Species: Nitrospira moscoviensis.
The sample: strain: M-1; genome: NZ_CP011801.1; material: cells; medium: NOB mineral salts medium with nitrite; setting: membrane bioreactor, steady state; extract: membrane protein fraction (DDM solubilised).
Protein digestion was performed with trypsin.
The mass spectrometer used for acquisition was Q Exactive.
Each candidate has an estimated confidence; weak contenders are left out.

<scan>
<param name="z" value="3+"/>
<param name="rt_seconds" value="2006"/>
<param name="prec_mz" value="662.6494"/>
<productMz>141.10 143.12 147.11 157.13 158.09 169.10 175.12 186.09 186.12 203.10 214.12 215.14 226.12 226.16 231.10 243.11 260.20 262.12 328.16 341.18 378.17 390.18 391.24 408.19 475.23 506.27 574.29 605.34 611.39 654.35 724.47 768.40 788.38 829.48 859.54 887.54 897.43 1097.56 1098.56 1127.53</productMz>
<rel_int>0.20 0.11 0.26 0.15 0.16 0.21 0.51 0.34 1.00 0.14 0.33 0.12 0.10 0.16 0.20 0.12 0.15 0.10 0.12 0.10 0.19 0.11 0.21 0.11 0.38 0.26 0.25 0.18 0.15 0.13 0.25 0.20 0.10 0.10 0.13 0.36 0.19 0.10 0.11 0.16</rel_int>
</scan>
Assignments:
m/z 147.11: y1 +K
m/z 260.20: y2 +I
m/z 391.24: y3 +M
m/z 506.27: y4 +D
m/z 605.34: y5 +V
m/z 768.40: y6 +Y
m/z 897.43: y7 +E
m/z 1127.53: y9 +TE
m/z 214.12: b2 +NV
m/z 328.16: b3 +N
m/z 788.38: b8
m/z 186.12: a2
m/z 243.11: NAG internal
m/z 378.17: YVD internal
m/z 390.18: NAGF internal
Suggested sequence: NVNAGFNAATEEYVDMIK - high, 99%
Modifications: none | Calculated mass: 1984.9200 Da | Error: +3.2 ppm | Explained intensity: 43% | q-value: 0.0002 | Species: Nitrospira moscoviensis | Measured neutral mass: 1984.926 Da | Stretches of unproven order: N1-V2, A4-A8, T10-E11